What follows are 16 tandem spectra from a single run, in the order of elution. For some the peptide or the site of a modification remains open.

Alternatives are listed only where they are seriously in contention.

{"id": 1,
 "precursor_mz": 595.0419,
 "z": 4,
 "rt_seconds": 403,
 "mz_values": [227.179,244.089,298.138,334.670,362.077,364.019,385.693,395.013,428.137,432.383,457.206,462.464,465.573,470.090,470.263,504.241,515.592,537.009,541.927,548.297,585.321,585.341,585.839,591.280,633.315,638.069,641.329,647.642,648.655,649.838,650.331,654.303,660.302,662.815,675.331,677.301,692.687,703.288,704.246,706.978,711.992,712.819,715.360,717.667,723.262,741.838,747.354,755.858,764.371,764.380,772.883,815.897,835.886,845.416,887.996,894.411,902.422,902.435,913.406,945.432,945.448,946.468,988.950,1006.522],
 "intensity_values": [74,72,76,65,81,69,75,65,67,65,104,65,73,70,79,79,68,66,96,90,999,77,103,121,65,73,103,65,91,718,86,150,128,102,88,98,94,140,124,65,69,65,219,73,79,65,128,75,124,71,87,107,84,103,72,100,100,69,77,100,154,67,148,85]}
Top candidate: IISSSSDGSNMEGESSYSKRKK (confidence 90%)
Interpreted peaks: y_10^2 (585.321), y_11^2 (649.838), y_12^2 (715.360), y_18^2 (988.950), b_8 (747.354), y_14^2 (815.897), y_11-NH3^2 (641.329), y_17^2 (945.432), y_9-NH3^2 (548.297), y_15-NH3^2 (835.886), b_5-H2O (470.263), b_2 (227.179), y_20^3 (717.667)

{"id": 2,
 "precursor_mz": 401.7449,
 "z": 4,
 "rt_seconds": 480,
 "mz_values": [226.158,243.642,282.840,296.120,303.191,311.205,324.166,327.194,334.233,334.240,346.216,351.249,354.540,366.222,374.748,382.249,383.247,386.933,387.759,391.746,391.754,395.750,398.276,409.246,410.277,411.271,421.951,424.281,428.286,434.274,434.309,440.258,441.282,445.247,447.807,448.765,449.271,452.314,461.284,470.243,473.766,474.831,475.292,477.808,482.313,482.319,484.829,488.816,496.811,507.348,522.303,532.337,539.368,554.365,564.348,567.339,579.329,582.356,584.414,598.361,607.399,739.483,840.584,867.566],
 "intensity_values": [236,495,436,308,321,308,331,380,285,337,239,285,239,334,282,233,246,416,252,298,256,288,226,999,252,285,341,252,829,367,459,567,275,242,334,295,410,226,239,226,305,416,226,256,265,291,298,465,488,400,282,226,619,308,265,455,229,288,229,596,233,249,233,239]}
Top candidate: NDKKKGPKVTVKVY (confidence 60%); something else (confidence 40%)
Interpreted peaks: y_3 (409.246), b_11^2 (598.361), b_8-NH3^2 (440.258), b_6-H2O^2 (327.194), b_10^3 (366.222), b_8^2 (448.765)

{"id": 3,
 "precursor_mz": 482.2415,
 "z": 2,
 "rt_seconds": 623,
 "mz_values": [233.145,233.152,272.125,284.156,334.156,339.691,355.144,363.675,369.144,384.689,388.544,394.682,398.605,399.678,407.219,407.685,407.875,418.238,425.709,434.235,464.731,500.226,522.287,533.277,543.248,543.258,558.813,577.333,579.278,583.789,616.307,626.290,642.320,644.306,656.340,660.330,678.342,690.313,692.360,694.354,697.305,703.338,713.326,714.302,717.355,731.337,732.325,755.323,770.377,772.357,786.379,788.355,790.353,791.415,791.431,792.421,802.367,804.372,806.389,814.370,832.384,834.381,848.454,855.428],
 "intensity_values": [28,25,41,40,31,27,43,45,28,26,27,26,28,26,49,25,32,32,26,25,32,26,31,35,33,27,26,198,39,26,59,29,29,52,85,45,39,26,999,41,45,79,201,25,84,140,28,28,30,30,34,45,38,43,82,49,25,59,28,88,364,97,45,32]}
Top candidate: DGVDRTSTI (confidence 99%)
Interpreted peaks: y_6 (692.360), b_8 (832.384), b_7-H2O (713.326), y_5 (577.333), b_7 (731.337), b_8-H2O (814.370), y_7 (791.431), a_7 (703.338), a_6 (616.307), b_6 (644.306), y_8 (848.454), b_3 (272.125), b_6-H2O (626.290), b_4-H2O (369.144), b_5 (543.258), b_7-NH3 (714.302), y_2 (233.152)

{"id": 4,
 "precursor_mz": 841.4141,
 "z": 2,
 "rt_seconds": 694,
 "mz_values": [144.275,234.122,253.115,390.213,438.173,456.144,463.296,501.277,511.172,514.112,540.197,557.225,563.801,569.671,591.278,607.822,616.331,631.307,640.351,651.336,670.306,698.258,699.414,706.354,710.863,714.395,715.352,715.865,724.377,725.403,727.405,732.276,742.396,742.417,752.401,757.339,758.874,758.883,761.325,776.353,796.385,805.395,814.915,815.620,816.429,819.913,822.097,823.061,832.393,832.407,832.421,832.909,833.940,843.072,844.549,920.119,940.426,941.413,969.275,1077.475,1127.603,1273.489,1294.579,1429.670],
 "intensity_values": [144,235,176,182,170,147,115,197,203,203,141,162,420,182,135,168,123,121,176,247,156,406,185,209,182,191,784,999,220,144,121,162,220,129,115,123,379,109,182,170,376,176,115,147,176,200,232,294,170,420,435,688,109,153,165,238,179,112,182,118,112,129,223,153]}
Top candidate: NFKSKHPSSISSESF (confidence 99%)
Interpreted peaks: b_13^2 (715.352), p-NH3^2 (832.909), b_10^2 (563.801), p-H2O^2 (832.407), b_14^2 (758.874), a_2 (234.122), b_6-H2O (724.377), b_6 (742.396), b_13-H2O^2 (706.354), b_3 (390.213), y_13^2 (710.863), y_9 (940.426), y_2 (253.115), y_10 (1077.475)

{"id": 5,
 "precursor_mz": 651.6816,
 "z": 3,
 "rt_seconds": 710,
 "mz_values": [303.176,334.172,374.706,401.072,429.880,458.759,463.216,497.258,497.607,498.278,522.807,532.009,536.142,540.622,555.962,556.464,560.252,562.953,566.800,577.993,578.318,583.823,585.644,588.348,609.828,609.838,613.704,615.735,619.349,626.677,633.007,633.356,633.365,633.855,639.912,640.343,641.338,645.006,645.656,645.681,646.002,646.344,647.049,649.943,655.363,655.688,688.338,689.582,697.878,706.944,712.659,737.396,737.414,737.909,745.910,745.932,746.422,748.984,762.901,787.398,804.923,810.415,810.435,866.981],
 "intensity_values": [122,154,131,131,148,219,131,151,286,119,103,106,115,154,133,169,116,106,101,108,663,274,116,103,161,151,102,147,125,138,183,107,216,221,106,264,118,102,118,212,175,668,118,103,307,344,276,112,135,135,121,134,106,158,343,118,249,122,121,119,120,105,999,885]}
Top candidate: GYLEQYRKKVQEQQR (confidence 90%)
Interpreted peaks: y_12^2 (810.435), y_13^2 (866.981), y_13^3 (578.318), y_11^2 (745.910), y_5 (688.338), b_9^2 (583.823), p-H2O^3 (645.681), p-NH3^3 (646.002), b_3 (334.172), y_12^3 (540.622), y_11-NH3^2 (737.396), b_4 (463.216), y_2 (303.176), y_6 (787.398), b_10^2 (633.356)

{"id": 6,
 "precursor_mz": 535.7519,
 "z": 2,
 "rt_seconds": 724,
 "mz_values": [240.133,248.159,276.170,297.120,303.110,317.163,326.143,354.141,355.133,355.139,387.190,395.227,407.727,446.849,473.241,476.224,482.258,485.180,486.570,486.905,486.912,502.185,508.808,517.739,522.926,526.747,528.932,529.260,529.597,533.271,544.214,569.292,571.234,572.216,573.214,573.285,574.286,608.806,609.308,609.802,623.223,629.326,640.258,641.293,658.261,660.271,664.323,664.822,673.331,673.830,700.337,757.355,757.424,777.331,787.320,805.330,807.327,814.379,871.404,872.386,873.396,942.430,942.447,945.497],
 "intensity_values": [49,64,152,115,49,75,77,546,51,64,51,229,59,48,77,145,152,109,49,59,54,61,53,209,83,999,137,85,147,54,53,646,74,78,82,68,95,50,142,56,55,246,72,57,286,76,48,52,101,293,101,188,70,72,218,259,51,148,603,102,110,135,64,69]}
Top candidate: QAGGGMSSFKT (confidence 99%)
Interpreted peaks: p-H2O^2 (526.747), y_5 (569.292), y_9 (871.404), b_5-NH3 (354.141), b_8-H2O (658.261), b_9-H2O (805.330), y_3 (395.227), y_7 (757.355), y_4 (482.258), internal-FK (276.170), y_8 (814.379), b_10^2 (476.224), y_10 (942.430), b_4-NH3 (297.120), b_6-NH3 (485.180), y_6 (700.337), b_7-NH3 (572.216), b_7-H2O (571.234), y_2 (248.159), internal-GGGM (303.110)

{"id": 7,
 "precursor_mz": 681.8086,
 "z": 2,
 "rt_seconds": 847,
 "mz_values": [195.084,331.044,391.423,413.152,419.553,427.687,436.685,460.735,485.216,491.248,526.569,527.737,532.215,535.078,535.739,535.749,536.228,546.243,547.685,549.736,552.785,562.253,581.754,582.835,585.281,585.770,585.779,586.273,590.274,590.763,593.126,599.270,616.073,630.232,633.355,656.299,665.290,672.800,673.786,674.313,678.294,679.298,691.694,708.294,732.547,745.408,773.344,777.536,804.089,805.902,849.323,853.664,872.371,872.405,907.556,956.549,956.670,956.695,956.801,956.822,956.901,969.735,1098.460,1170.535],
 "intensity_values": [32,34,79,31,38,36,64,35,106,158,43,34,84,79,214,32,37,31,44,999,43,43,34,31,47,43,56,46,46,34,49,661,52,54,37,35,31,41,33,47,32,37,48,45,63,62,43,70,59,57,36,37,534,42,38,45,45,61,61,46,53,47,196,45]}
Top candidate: GHMSRSSEPEVF (confidence 99%)
Interpreted peaks: b_10^2 (549.736), b_11^2 (599.270), b_8 (872.371), b_10 (1098.460), y_4 (491.248), b_9^2 (485.216), b_8^2 (436.685), b_11-H2O^2 (590.274), p-H2O^2 (672.800), b_8-H2O^2 (427.687), b_6 (656.299), b_11-NH3^2 (590.763), b_4 (413.152)

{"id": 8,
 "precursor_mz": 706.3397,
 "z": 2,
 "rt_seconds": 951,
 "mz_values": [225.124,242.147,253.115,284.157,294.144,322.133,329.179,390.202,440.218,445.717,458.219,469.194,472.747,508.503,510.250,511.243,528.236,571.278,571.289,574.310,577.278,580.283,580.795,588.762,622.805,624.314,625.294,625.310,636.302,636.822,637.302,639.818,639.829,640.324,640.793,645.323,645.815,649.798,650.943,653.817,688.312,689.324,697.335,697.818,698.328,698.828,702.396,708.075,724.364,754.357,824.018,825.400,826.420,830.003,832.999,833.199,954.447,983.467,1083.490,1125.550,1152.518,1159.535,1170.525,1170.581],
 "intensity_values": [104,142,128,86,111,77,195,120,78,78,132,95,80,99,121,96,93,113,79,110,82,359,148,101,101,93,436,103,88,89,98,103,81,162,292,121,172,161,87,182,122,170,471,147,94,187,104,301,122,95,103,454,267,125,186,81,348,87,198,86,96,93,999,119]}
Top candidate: LQSEETVRESFS (confidence 99%)
Interpreted peaks: y_10 (1170.525), p-H2O^2 (697.335), y_7 (825.400), y_5 (625.294), b_10^2 (580.283), y_8 (954.447), y_11-H2O^2 (640.793), y_9 (1083.490), b_3 (329.179), b_11^2 (653.817), y_11^2 (649.798), p-NH3^2 (697.818), b_2 (242.147), b_4 (458.219), y_2 (253.115), b_6 (688.312), y_6 (724.364), b_10-H2O^2 (571.278), b_2-NH3 (225.124), y_10-H2O (1152.518), y_4 (469.194), b_4-H2O (440.218), y_3-H2O (322.133)

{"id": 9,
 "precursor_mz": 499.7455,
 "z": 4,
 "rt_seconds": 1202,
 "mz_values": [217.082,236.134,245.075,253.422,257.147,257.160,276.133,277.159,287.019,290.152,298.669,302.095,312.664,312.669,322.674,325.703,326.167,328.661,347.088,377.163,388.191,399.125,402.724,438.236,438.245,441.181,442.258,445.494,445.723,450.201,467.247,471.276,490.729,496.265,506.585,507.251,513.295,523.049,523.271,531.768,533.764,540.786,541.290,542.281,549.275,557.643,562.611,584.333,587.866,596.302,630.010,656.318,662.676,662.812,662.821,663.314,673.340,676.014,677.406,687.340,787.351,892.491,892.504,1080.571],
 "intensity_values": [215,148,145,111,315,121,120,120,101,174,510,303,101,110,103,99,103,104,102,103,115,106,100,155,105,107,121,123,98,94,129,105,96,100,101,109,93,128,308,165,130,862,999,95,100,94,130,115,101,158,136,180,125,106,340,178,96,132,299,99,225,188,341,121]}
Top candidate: HKGFAMDEGMSQVRKQF (confidence 90%)
Interpreted peaks: b_5 (541.290), y_9^2 (540.786), y_7 (892.504), y_11^2 (662.821), y_5 (677.406), b_7 (787.351), y_10-H2O^2 (596.302), y_9 (1080.571), y_2-H2O (276.133), y_7-NH3^2 (438.245), a_5 (513.295)

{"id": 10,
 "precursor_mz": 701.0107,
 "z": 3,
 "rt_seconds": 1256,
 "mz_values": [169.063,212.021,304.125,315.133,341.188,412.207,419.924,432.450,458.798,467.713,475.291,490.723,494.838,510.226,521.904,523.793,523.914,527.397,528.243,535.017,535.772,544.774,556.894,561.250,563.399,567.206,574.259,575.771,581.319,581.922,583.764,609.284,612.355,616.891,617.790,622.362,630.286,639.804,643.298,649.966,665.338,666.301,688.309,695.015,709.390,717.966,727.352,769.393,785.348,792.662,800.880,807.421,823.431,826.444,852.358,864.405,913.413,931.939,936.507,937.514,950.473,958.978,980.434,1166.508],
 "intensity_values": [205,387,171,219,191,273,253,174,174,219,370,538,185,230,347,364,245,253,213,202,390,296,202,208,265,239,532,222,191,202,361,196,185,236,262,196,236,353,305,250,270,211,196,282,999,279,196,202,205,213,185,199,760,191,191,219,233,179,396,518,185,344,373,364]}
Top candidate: GQTKSYGEEGQLNSFSQLK (confidence 90%)
Interpreted peaks: y_6 (709.390), y_7 (823.431), b_9^2 (490.723), b_11-H2O^2 (574.259), y_8 (936.507), b_9 (980.434), y_4 (475.291), y_9-H2O^2 (523.793), b_12^2 (639.804), p-H2O^3 (695.015), b_6 (665.338), b_10-H2O^2 (510.226), internal-EGQ (315.133), b_2-NH3 (169.063), y_5 (622.362), b_13-NH3^2 (688.309)

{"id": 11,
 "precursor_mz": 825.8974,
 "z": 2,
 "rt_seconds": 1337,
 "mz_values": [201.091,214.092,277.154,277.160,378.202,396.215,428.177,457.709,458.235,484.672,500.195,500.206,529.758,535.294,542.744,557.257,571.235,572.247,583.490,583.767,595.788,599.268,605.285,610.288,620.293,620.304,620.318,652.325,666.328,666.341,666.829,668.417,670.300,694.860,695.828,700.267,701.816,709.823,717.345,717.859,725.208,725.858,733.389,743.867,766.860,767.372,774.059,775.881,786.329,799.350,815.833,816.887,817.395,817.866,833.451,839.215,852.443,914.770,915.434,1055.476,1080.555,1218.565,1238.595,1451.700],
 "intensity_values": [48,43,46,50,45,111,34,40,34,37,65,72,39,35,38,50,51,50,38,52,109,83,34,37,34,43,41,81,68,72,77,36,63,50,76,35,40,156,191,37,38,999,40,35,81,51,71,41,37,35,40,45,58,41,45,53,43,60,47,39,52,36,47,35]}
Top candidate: AEPDGTEVADKAAYLT (confidence 90%)
Interpreted peaks: y_14^2 (725.858), y_14-NH3^2 (717.345), b_14^2 (709.823), y_3 (396.215), internal-PDGTEV (599.268), internal-PDGTE (500.195), p-NH3^2 (817.395), b_12-H2O^2 (583.767), y_10 (1080.555), b_6 (571.235), b_11^2 (557.257), internal-YL (277.154), y_3-H2O (378.202), p-H2O^2 (816.887), y_8 (852.443), b_7 (700.267), b_8 (799.350)

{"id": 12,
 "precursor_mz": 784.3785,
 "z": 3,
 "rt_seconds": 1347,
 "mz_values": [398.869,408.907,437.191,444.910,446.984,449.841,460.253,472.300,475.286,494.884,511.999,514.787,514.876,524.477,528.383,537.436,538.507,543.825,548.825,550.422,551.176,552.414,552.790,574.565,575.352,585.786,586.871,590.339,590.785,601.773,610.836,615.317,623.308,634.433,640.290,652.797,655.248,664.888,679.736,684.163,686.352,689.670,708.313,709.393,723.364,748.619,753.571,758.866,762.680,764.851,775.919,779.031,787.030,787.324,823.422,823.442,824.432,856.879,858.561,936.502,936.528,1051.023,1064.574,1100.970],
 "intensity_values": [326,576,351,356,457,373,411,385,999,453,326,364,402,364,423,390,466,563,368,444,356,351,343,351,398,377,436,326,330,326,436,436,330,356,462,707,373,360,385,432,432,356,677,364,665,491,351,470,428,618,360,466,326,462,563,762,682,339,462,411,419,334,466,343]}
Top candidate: SYGQTKSYGEEGQLNSFSQLK (confidence 90%)
Interpreted peaks: y_4 (475.286), b_13^2 (708.313), b_14^2 (764.851), y_7 (823.422), y_9 (1064.574), y_8 (936.528), y_8-NH3^2 (460.253), y_6 (709.393), y_10-NH3^2 (552.790), b_16-NH3^2 (856.879), y_19^2 (1051.023)

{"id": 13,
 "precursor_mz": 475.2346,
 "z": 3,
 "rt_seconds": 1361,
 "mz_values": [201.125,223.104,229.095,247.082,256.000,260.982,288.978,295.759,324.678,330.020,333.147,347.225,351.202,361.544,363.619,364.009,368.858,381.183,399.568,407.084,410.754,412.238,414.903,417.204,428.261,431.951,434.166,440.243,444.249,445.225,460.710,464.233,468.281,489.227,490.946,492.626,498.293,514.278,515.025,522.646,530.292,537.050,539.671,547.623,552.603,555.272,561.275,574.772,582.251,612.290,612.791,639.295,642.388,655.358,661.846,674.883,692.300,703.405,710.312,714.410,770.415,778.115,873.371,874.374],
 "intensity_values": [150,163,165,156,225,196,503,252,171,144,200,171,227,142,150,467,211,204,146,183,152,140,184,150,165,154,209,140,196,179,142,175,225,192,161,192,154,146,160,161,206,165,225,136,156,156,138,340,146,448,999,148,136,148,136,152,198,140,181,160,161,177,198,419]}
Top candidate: SIDIDHTQYKFG (confidence 80%); something else (confidence 20%)
Interpreted peaks: y_10^2 (612.290), y_3 (351.202), y_8-H2O^2 (489.227), y_2 (223.104), b_2 (201.125)

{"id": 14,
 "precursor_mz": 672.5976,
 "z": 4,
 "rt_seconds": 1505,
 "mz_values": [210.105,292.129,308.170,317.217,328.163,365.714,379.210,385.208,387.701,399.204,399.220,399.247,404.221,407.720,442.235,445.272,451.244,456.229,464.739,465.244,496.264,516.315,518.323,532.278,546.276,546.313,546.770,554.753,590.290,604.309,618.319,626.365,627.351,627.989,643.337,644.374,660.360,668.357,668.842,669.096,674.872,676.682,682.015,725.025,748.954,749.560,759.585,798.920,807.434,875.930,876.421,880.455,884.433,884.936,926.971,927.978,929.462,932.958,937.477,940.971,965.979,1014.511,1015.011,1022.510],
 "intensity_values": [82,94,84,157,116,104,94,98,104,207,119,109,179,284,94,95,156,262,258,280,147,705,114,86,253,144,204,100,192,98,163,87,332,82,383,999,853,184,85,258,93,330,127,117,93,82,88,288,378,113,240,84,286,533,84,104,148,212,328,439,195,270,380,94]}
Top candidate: RKNFNPGNYFTKGGADLYQAQLKG (confidence 99%)
Interpreted peaks: y_6 (644.374), b_5 (660.360), y_5 (516.315), b_16^2 13C (884.936), b_17^2 (940.971), b_5-NH3 (643.337), y_19^2 13C (1015.011), y_7 (807.434), y_6-NH3 (627.351), y_19^3 (676.682), y_17^2 (937.477), y_15^2 (798.920), b_16^2 (884.433), b_7^2 (407.720), b_8^2 13C (465.244), y_19^2 (1014.511), b_8-NH3^2 (456.229), b_8^2 (464.739), b_9^2 (546.276), b_7-NH3^2 (399.204), y_18^2 (965.979), y_7^2 (404.221), y_3 (317.217), b_4 (546.313), b_18^3 (682.015), internal-QAQ (328.163), a_4 (518.323), b_16-NH3^2 (875.930), b_3 (399.247), y_4 (445.272), internal-YQ (292.129), b_6^2 (379.210), b_18^2 (1022.510), y_13^2 (674.872), y_16^2 (880.455)

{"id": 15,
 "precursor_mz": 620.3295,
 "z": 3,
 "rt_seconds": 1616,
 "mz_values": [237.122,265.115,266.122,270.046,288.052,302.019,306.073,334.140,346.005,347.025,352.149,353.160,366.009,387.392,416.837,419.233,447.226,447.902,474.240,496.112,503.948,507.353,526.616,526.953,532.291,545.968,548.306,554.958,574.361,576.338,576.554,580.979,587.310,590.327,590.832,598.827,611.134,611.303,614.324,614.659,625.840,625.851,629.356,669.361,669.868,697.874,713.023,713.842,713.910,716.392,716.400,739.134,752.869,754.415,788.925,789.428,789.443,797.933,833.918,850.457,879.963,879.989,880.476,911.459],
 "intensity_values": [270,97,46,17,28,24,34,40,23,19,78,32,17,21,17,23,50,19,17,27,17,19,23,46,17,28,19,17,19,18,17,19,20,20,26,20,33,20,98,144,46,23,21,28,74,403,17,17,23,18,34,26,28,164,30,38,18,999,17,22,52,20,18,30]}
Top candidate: TYSLGSALRPSTSRSLY (confidence 90%)
Interpreted peaks: y_15^2 (797.933), y_13^2 (697.874), a_2 (237.122), y_14^2 (754.415), p-NH3^3 (614.659), p-H2O^3 (614.324), b_2 (265.115), b_3 (352.149), b_4-H2O (447.226), b_3-H2O (334.140), y_15-NH3^2 (789.428), y_15-H2O^2 (788.925), y_12^2 (669.361), y_10^2 13C (590.832), y_11^2 (625.851), y_10^2 (590.327), y_15^3 (532.291)

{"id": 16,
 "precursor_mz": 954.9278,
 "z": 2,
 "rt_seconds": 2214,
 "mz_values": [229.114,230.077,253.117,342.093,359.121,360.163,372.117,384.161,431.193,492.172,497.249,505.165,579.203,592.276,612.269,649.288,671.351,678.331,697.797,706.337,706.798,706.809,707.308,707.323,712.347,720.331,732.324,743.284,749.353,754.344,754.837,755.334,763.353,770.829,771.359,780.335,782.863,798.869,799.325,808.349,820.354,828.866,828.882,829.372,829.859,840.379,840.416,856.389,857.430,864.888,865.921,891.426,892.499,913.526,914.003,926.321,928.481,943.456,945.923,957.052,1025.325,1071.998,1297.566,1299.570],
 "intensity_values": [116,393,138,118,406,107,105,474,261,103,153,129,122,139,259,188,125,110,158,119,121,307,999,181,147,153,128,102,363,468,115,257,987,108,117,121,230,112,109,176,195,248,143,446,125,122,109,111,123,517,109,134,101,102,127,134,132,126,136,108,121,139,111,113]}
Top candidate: DNEYGYSNRVVDLMAY (confidence 90%)
Interpreted peaks: b_13^2 (763.353), y_3 (384.161), b_13-H2O^2 (754.344), b_14^2 13C (829.372), b_3 (359.121), b_2 (230.077), b_12^2 (706.809), internal-DLMA (431.193), y_5 (612.269), b_14^2 (828.866), b_14-NH3^2 (820.354), b_11^2 (649.288), b_12-H2O^2 (697.797), y_4 (497.249), y_2 (253.117), p-H2O^2 (945.923), b_8-NH3 (926.321), b_4-NH3 (505.165), b_5 (579.203), y_14^2 (840.379), b_3-NH3 (342.093), b_13-NH3^2 (754.837), b_11 (1297.566)

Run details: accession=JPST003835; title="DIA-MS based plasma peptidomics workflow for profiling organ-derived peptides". The sample under study is from Mus musculus. The study builds a DIA-MS peptidomics workflow for mouse plasma, using organ-derived peptides to make empirical spectral libraries. Peptide extracts from plasma and eleven organs were acquired by DDA and DIA, used to build libraries, and then applied to plasma DIA data. Endogenous peptide extraction from mouse plasma (6 µL equivalent) and organs (400 µg equivalent); timsTOF HT LC-MS with DDA and DIA acquisition; some liver DDA runs compare precursor charge ranges 1-5 and 2-5. Conditions of this sample: material: muscle; extract: endogenous peptide extract. The peptides went into the measurement without being digested by a protease. Instrument: timsTOF HT.